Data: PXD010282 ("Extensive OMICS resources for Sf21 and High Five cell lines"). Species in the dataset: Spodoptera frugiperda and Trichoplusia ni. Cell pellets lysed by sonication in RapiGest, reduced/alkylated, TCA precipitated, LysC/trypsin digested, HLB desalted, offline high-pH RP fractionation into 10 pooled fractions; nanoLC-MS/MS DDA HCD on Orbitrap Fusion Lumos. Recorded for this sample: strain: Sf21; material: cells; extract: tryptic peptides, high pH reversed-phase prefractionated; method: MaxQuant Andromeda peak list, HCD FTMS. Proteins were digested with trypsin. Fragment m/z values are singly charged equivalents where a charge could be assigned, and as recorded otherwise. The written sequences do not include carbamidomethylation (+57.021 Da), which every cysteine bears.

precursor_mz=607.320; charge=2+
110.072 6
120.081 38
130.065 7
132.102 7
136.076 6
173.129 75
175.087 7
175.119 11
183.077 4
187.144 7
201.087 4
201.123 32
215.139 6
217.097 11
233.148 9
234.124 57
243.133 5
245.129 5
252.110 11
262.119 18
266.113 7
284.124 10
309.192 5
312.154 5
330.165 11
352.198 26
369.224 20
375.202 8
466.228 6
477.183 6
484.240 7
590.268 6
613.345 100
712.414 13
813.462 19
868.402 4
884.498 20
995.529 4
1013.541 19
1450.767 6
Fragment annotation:
132.102: y1
233.148: y2
262.119: b2
375.202: b3
868.402: b7
215.139: y2-H2O
234.124: a2
110.072: H immonium
120.081: F immonium
ID: NFIQNHNLTL (prob. 0.99)
Theoretical neutral mass: 1212.6251 Da | Bond coverage: 5 of 9 | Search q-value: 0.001 | From protein: Probable serine hydrolase (LOC118266684, A0A9R0EHY8) | Taxon: Spodoptera frugiperda | Neutral mass: 1212.625 Da | Order not shown by the fragments: N1-F2, Q4-N7